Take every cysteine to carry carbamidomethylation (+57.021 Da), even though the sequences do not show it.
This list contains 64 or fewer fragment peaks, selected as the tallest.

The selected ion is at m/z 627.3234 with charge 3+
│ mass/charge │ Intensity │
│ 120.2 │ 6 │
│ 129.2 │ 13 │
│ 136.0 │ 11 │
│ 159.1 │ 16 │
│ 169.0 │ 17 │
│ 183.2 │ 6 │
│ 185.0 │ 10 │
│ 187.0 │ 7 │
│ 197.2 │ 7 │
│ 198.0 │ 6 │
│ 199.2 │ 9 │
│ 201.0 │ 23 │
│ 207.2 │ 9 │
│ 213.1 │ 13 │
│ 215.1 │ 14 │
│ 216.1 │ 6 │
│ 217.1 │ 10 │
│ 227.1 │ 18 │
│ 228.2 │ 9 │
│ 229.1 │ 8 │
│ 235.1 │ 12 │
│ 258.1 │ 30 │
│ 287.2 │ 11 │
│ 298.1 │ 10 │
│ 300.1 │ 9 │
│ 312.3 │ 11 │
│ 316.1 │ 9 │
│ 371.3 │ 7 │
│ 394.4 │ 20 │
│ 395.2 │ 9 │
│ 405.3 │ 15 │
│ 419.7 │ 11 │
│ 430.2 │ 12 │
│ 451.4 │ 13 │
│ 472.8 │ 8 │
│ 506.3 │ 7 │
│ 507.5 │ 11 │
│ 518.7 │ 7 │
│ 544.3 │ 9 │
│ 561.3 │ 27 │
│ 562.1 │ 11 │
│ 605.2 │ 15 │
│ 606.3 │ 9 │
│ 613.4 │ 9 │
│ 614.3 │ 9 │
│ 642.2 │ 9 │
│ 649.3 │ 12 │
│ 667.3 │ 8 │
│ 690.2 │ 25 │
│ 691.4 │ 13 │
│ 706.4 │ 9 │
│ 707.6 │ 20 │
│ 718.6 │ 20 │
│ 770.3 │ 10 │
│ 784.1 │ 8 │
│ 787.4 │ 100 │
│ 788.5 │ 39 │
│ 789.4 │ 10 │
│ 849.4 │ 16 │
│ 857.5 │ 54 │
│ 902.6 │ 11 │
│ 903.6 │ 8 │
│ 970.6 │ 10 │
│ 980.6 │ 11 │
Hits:
1. SLPHAVLMMIPEAWER	99%
Modifications: none | Calculated mass: 1878.9484 Da | Intensity explained: 40% | Cleavages seen: 9 of 15 | Measured neutral mass: 1878.948 Da | Residues the ladder does not order: S1-L2, H4-A5, L7-M8, A13-R16
Ion assignments: 159.1 = imm W; 183.2 = b(2)-H2O; 201.0 = b(2); 287.2 = y(2)-NH3; 298.1 = b(3); 394.4 = y(6)^2+; 506.3 = b(5); 544.3 = y(4)-NH3; 561.3 = y(4); 562.1 = y(4) isotope; 605.2 = b(6); 690.2 = y(5); 691.4 = y(5) isotope; 770.3 = y(6)-NH3; 787.4 = y(6); 788.5 = y(6) isotope; 849.4 = b(8); 980.6 = b(9)

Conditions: The sample was taken from Mycolicibacterium smegmatis. Conditions of this sample: material: whole cells; medium: Middlebrook 7H9; time: mid-exponential phase (OD600 0.8); genotype: wild type. Cleaved with trypsin. The instrument used was Orbitrap Fusion. Expect fragment mass errors of up to 0.5 m/z.